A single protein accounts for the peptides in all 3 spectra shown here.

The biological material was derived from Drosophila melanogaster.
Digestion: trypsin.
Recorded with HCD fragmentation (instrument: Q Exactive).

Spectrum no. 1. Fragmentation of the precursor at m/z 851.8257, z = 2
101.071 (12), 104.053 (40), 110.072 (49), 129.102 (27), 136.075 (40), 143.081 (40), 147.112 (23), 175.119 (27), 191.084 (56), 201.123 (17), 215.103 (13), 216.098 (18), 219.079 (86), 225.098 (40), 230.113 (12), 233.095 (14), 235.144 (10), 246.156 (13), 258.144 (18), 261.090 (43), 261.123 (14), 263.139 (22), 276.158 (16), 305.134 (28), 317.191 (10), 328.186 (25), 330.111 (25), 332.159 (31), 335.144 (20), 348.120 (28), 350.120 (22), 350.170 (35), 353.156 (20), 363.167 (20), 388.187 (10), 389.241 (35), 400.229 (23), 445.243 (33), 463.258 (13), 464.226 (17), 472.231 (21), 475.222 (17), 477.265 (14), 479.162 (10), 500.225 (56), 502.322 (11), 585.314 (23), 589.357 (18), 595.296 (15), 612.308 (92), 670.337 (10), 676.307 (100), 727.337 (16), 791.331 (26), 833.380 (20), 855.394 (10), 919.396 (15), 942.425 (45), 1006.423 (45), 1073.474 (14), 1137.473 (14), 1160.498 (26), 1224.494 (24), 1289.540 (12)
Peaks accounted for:
- y1+ +R, 175.119
- y2+ +A, 246.156
- y3+ +A, 317.191
- y4+ +M(+15.99), 464.226
- y6+ +PD, 676.307
- y7+ +D, 791.331
- y8+ +Q, 919.396
- y9+ +S, 1006.423
- y10+ +M, 1137.473
- y11+ +S, 1224.494
- b2+ +SM, 219.079
- b3+ +M, 350.120
- b4+ +E, 479.162
- y4-CH4SO+, 400.229
- y6-CH4SO+, 612.308
- y7-CH4SO+, 727.337
- y8-CH4SO+, 855.394
- y9-CH4SO+, 942.425
- y11-CH4SO+, 1160.498
- y12-CH4SO+, 1289.540
- a2+, 191.084
- MES-H2O internal, 330.111
- MES internal, 348.120
- Imm-Q, 101.071
- Imm-M, 104.053
First choice: SMMESMSQDPDM(+15.99)AAR, 90%

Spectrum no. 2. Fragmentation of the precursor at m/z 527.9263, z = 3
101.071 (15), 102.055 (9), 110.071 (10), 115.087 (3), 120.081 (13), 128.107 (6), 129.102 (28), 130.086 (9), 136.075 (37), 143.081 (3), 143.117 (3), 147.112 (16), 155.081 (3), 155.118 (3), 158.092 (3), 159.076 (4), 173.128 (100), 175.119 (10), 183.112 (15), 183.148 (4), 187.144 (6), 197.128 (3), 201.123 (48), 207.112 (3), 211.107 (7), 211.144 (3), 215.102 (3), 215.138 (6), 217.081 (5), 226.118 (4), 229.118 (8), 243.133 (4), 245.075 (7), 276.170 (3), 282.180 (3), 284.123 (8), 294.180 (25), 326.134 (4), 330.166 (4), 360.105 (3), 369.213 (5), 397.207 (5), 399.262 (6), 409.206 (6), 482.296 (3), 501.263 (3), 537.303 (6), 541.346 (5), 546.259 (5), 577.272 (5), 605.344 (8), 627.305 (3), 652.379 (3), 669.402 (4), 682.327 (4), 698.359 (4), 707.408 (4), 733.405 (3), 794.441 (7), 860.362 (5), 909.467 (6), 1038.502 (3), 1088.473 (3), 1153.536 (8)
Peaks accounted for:
- y1+ +K, 147.112
- y2+ +F, 294.180
- y3+ +D, 409.206
- y4+ +K, 537.303
- y6+ +GI, 707.408
- y7+ +S, 794.441
- y8+ +D, 909.467
- y9+ +E, 1038.502
- y10+ +D, 1153.536
- y10++, 577.272
- b2+ +TV, 201.123
- b3+ +E, 330.166
- y1-H2O+, 129.102
- y1-NH3+, 130.086
- y2-H2O+, 276.170
- y12-H2O++, 682.327
- b2-H2O+, 183.112
- a2+, 173.128
- VE-H2O internal, 211.107
- VD internal, 215.102
- DE-CO internal, 217.081
- VE internal, 229.118
- DE internal, 245.075
- DED internal, 360.105
- Imm-E, 102.055
- Imm-F, 120.081
First choice: TVEVDEDSGIKDFK, 99%

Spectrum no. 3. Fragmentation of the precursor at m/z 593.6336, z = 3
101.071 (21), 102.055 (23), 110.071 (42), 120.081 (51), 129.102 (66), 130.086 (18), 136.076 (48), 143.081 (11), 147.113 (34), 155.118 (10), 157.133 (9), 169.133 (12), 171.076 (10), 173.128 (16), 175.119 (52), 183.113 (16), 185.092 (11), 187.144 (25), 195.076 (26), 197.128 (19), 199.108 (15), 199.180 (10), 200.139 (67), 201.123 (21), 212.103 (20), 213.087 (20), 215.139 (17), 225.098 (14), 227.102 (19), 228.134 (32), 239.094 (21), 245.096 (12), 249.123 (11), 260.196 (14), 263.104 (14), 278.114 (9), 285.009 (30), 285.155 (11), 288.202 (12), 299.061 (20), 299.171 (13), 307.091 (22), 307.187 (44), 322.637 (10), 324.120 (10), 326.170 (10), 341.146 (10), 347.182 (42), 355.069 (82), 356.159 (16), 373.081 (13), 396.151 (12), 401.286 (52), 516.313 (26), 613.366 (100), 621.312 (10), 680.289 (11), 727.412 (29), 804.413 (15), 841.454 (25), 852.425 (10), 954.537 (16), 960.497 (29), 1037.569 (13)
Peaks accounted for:
- y1+ +R, 175.119
- y2+ +L, 288.202
- y3+ +L, 401.286
- y4+ +D, 516.313
- y5+ +P, 613.366
- y5++, 307.187
- y6+ +N, 727.412
- y7+ +N, 841.454
- y8+ +L, 954.537
- b2+ +NP, 212.103
- b3+ +E, 341.146
- y9-CH4SO+, 1037.569
- b2-NH3+, 195.076
- b3-NH3+, 324.120
- PDL internal, 326.170
- Imm-E, 102.055
- Imm-H, 110.071
First choice: NPEISHM(+15.99)LNNPDLLR, 99%

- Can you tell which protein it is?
  Ubiquilin-like protein (Ubqn, Q9VWD9).

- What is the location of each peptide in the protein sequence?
  TVEVDEDSGIKDFK (21-34), NPEISHMLNNPDLLR (175-189), SMMESMSQDPDMAAR (337-351).

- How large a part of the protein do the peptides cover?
  Coverage: 44 of 547 residues, 8%.